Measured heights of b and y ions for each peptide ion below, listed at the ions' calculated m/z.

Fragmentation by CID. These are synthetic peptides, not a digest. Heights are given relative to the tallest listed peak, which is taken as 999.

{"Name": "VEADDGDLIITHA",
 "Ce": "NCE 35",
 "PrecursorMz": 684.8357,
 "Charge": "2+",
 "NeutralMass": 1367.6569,
 "mz": [227.114, 229.118, 300.155, 328.162, 334.211, 415.182, 420.235, 441.246, 477.748, 530.209, 535.262, 554.330, 570.780, 587.231, 635.302, 640.312, 667.414, 702.258, 782.441, 815.342, 839.462, 928.426, 954.489, 1041.510, 1069.516, 1140.553, 1142.558, 1269.596, 1279.616],
 "intensity": [77, 208, 72, 149, 21, 77, 3, 720, 7, 151, 5, 317, 146, 37, 87, 505, 346, 62, 77, 152, 339, 452, 250, 118, 290, 999, 51, 32, 4],
 "assignment": ["y2", "b2", "b3", "y3", "y6++", "b4", "y8++", "y4", "y9++", "b5", "y10++", "y5", "y11++", "b6", "y12++", "b12++", "y6", "b7", "y7", "b8", "y8", "b9", "y9", "b10", "y10", "y11", "b11", "y12", "b12"]}

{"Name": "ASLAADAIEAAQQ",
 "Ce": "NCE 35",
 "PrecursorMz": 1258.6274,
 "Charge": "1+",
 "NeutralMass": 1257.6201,
 "mz": [414.235, 417.209, 529.262, 546.252, 600.299, 659.336, 713.383, 730.373, 842.425, 845.400, 913.463, 916.437, 984.500, 987.474, 1100.558, 1112.558, 1187.590],
 "intensity": [16, 6, 48, 85, 87, 61, 334, 54, 366, 35, 708, 47, 999, 41, 37, 930, 4],
 "assignment": ["b5", "y4", "b6", "y5", "b7", "y6", "b8", "y7", "b9", "y8", "b10", "y9", "b11", "y10", "y11", "b12", "y12"]}

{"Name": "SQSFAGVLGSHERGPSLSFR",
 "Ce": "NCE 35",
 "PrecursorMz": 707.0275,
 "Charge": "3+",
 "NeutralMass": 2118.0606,
 "mz": [216.098, 303.130, 305.171, 322.187, 353.698, 382.208, 409.219, 450.198, 460.259, 521.235, 522.303, 524.780, 536.265, 578.257, 593.310, 600.786, 609.336, 636.826, 665.337, 677.325, 721.879, 763.410, 771.413, 790.409, 799.924, 835.442, 847.431, 899.448, 908.976, 919.511, 934.463, 952.492, 1016.522, 1071.522, 1185.612, 1200.564, 1272.644, 1356.666, 1510.740],
 "intensity": [27, 17, 3, 2, 1, 2, 5, 7, 26, 31, 9, 33, 10, 7, 41, 10, 12, 38, 238, 25, 237, 16, 72, 23, 467, 393, 13, 5, 348, 11, 23, 999, 7, 5, 3, 8, 2, 1, 1],
 "assignment": ["b2", "b3", "y5++", "y2", "y6++", "y7++", "y3", "b4", "y8++", "b5", "y4", "y9++", "b11++", "b6", "y10++", "b12++", "y5", "y11++", "y12++", "b7", "y13++", "y7", "y14++", "b8", "y15++", "y16++", "b9", "b18++", "y17++", "y8", "b10", "y18++", "y19++", "b11", "y10", "b12", "y11", "b13", "b15"]}

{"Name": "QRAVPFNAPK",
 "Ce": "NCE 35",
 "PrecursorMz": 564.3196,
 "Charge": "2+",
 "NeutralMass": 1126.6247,
 "mz": [244.166, 285.167, 315.203, 337.187, 356.204, 386.721, 407.222, 422.240, 429.246, 442.741, 455.272, 491.267, 500.290, 552.325, 576.314, 673.367, 699.394, 772.435, 813.437, 843.472, 884.474, 981.526, 999.573],
 "intensity": [524, 53, 117, 24, 45, 2, 113, 12, 73, 138, 504, 35, 33, 51, 20, 519, 107, 36, 224, 116, 999, 27, 68],
 "assignment": ["y2", "b2", "y3", "y6++", "b3", "y7++", "b7++", "y8++", "y4", "b8++", "b4", "b9++", "y9++", "b5", "y5", "y6", "b6", "y7", "b7", "y8", "b8", "b9", "y9"]}

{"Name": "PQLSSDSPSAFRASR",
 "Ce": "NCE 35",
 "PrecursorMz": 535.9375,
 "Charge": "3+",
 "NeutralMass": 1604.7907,
 "mz": [175.119, 226.119, 262.151, 318.682, 333.188, 339.203, 354.201, 426.235, 446.243, 489.759, 513.267, 547.273, 590.789, 628.294, 634.305, 636.358, 637.312, 672.831, 690.847, 707.395, 715.326, 716.347, 754.876, 794.427, 891.480, 899.411, 970.448, 978.512, 1093.538],
 "intensity": [3, 128, 1, 1, 2, 46, 2, 10, 14, 407, 7, 26, 84, 61, 423, 7, 1, 2, 999, 2, 1, 4, 114, 1, 1, 1, 1, 1, 1],
 "assignment": ["y1", "b2", "y2", "y5++", "y3", "b3", "y6++", "b4", "y8++", "y9++", "b5", "y10++", "y11++", "b6", "y12++", "y5", "b12++", "b13++", "y13++", "y6", "b7", "b14++", "y14++", "y7", "y8", "b9", "b10", "y9", "y10"]}

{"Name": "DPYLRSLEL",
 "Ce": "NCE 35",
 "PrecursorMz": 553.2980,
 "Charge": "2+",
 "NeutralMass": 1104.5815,
 "mz": [213.087, 261.145, 309.184, 323.171, 365.727, 374.229, 376.150, 423.229, 447.258, 461.261, 487.751, 489.234, 495.785, 617.362, 645.336, 730.446, 732.367, 845.452, 893.509, 974.494, 990.562],
 "intensity": [29, 93, 1, 1, 3, 17, 151, 54, 219, 65, 999, 135, 87, 278, 98, 196, 37, 405, 116, 296, 1],
 "assignment": ["b2", "y2", "y5++", "b5++", "y6++", "y3", "b3", "b7++", "y7++", "y4", "b8++", "b4", "y8++", "y5", "b5", "y6", "b6", "b7", "y7", "b8", "y8"]}

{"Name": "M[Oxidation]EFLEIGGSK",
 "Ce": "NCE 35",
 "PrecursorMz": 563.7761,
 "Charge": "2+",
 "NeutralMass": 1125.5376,
 "mz": [231.140, 234.145, 277.085, 291.166, 348.188, 352.203, 424.154, 461.272, 490.258, 537.238, 590.314, 666.280, 703.398, 779.364, 836.386, 850.467, 893.407, 979.509, 980.439],
 "intensity": [10, 35, 295, 44, 338, 2, 573, 325, 10, 173, 475, 144, 708, 108, 23, 999, 16, 80, 38],
 "assignment": ["y5++", "y2", "b2", "y3", "y4", "y7++", "b3", "y5", "y9++", "b4", "y6", "b5", "y7", "b6", "b7", "y8", "b8", "y9", "b9"]}

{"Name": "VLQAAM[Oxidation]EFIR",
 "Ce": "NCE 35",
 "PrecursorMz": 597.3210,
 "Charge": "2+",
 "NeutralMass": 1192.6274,
 "mz": [175.119, 213.160, 288.203, 341.218, 356.178, 391.697, 412.255, 427.215, 435.271, 483.293, 491.245, 547.787, 564.314, 630.328, 711.349, 759.371, 782.387, 853.424, 906.439, 981.482, 1019.523, 1094.566],
 "intensity": [60, 112, 116, 191, 23, 16, 128, 8, 96, 193, 999, 181, 157, 49, 202, 66, 357, 594, 107, 355, 195, 9],
 "assignment": ["y1", "b2", "y2", "b3", "y5++", "y6++", "b4", "y7++", "y3", "b5", "y8++", "y9++", "y4", "b6", "y5", "b7", "y6", "y7", "b8", "y8", "b9", "y9"]}

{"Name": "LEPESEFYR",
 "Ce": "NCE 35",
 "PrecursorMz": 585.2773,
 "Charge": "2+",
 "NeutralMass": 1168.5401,
 "mz": [175.119, 243.134, 338.182, 340.187, 351.166, 464.214, 469.229, 485.251, 528.735, 556.261, 614.293, 685.304, 701.325, 830.368, 832.372, 927.421, 995.436, 1056.463],
 "intensity": [1, 99, 4, 2, 1, 999, 4, 6, 6, 2, 4, 3, 14, 4, 3, 332, 3, 1],
 "assignment": ["y1", "b2", "y2", "b3", "y5++", "y7++", "b4", "y3", "y8++", "b5", "y4", "b6", "y5", "y6", "b7", "y7", "b8", "y8"]}

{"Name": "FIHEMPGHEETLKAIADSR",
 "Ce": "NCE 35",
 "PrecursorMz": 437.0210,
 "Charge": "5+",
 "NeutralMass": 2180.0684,
 "mz": [175.119, 189.093, 199.613, 224.611, 254.149, 261.160, 262.151, 264.134, 281.153, 291.843, 316.672, 317.150, 325.526, 329.655, 360.164, 368.540, 377.178, 378.181, 380.719, 398.219, 403.178, 406.692, 411.554, 448.215, 457.241, 474.555, 475.221, 476.248, 487.785, 508.599, 517.254, 527.261, 539.742, 540.933, 552.279, 552.306, 561.299, 578.628, 595.293, 602.307, 604.264, 616.828, 632.336, 640.649, 640.979, 654.788, 658.302, 685.357, 711.330, 713.868, 755.354, 760.431, 762.394, 775.377, 810.896, 812.376, 867.438, 873.515, 892.436, 949.435, 1003.986, 1017.507, 1232.648, 1308.568, 1421.652],
 "intensity": [28, 8, 32, 16, 10, 34, 578, 55, 24, 589, 84, 84, 51, 116, 55, 17, 218, 52, 43, 117, 48, 37, 32, 206, 114, 25, 78, 129, 60, 999, 71, 168, 60, 96, 140, 140, 71, 130, 49, 43, 39, 54, 250, 23, 23, 95, 41, 20, 59, 26, 1, 13, 26, 43, 38, 10, 1, 1, 4, 1, 1, 1, 1, 1, 1],
 "assignment": ["y1", "y3++", "b3++", "y4++", "y7+++", "b2", "y2", "b4++", "y5++", "y8+++", "y6++", "b8+++", "y9+++", "b5++", "b9+++", "y10+++", "y3", "b6++", "y7++", "b3", "b10+++", "b7++", "y11+++", "y4", "y12+++", "b12+++", "b8++", "y13+++", "y9++", "y14+++", "b13+++", "b4", "b9++", "b14+++", "y15+++", "y10++", "y5", "b15+++", "y16+++", "b16+++", "b10++", "y11++", "y6", "b17+++", "y17+++", "b11++", "b5", "y12++", "b12++", "y13++", "b6", "y7", "y14++", "b13++", "b14++", "b7", "b15++", "y8", "y16++", "b8", "b18++", "y18++", "y11", "b11", "b12"]}